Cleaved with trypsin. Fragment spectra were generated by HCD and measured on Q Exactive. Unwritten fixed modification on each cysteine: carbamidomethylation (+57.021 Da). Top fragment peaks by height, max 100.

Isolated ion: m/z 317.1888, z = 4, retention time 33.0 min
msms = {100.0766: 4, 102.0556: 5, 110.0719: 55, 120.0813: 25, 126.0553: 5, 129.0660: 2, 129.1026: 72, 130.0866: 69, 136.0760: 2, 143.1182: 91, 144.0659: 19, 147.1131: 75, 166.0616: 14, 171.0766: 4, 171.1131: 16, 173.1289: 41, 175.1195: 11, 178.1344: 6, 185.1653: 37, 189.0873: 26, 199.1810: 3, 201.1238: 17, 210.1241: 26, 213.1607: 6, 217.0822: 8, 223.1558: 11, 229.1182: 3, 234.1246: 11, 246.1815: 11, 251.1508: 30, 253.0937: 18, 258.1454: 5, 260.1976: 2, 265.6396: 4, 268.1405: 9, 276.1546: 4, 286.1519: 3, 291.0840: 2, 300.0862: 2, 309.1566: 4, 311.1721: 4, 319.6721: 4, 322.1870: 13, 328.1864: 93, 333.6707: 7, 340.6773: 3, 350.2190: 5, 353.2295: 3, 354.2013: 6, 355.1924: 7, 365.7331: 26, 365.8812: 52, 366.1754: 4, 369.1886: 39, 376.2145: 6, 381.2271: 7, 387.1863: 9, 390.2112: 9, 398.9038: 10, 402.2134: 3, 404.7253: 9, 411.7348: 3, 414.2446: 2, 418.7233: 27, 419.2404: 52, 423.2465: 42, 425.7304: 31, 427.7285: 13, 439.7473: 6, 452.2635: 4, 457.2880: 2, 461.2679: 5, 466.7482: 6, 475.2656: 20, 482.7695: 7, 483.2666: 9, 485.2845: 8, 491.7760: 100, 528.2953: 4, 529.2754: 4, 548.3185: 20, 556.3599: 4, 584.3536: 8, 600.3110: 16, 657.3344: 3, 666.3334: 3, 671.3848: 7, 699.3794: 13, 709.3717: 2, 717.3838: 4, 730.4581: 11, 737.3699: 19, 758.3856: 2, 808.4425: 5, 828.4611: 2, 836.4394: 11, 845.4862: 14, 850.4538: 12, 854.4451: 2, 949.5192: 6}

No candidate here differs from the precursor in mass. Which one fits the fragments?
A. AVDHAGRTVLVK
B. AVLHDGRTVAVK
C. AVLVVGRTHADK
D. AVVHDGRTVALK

Option B: AVLHDGRTVAVK. In terms of matched b and y ions, the counts are 6 for A, 16 for B, 7 for C and 8 for D.

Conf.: confident
Peak labels:
147.1131 → y1
246.1815 → y2
730.4581 → y7
365.7331 → y7²⁺
845.4862 → y8
423.2465 → y8²⁺
491.7760 → y9²⁺
328.1864 → y9³⁺
548.3185 → y10²⁺
365.8812 → y10³⁺
398.9038 → y11³⁺
171.1131 → b2
850.4538 → b8
425.7304 → b8²⁺
949.5192 → b9
475.2656 → b9²⁺
129.1026 → y1-H2O
130.0866 → y1-NH3
828.4611 → y8-NH3
414.2446 → y8-H2O²⁺
482.7695 → y9-H2O²⁺
483.2666 → y9-NH3²⁺
466.7482 → b9-NH3²⁺
143.1182 → a2
173.1289 → internal-TV-CO
185.1653 → internal-VL-CO
201.1238 → internal-TV
213.1607 → internal-VL
223.1558 → internal-LH-CO
251.1508 → internal-LH
253.0937 → internal-HD
350.2190 → internal-VLH
366.1754 → internal-LHD
110.0719 → imm(H)